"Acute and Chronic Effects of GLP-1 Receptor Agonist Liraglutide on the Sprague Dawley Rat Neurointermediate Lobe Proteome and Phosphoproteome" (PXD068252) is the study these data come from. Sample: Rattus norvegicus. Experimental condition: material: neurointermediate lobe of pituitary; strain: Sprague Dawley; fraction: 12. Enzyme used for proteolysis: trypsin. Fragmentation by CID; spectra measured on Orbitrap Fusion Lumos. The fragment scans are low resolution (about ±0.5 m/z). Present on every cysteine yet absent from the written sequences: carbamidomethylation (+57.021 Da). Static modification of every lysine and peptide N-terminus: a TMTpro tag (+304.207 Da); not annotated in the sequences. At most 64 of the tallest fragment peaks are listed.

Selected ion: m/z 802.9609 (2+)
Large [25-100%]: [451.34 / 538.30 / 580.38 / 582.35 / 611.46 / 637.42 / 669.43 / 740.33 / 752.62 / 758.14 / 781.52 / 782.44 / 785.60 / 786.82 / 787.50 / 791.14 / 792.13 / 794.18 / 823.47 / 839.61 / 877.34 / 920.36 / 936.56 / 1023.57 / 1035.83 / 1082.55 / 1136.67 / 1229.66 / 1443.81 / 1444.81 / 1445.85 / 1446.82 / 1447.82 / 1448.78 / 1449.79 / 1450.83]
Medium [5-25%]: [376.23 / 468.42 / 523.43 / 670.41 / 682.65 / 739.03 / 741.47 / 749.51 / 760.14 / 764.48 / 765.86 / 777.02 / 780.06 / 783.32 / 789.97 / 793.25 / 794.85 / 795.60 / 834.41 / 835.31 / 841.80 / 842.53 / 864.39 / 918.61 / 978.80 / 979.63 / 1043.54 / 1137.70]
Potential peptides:
- AFNWLSMK	99%
Modified residues: only the fixed ones; Calculated monoisotopic mass: 1603.9042 Da; Explained intensity: 29%; Bonds covered: 7 of 7; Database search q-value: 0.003; Specificity: one end was not made by the enzyme; Residues whose order the peaks leave open: none
Peaks accounted for: 451.34 -> y1, 582.35 -> y2, 669.43 -> y3, 1082.55 -> y6, 1229.66 -> y7, 376.23 -> b1, 523.43 -> b2, 637.42 -> b3, 823.47 -> b4, 936.56 -> b5, 1023.57 -> b6, 764.48 -> y4-H2O, 918.61 -> b5-H2O, 1136.67 -> b7-H2O, 794.18 -> parent-H2O++, 670.41 -> y3 iso1, 1137.70 -> b7-H2O iso1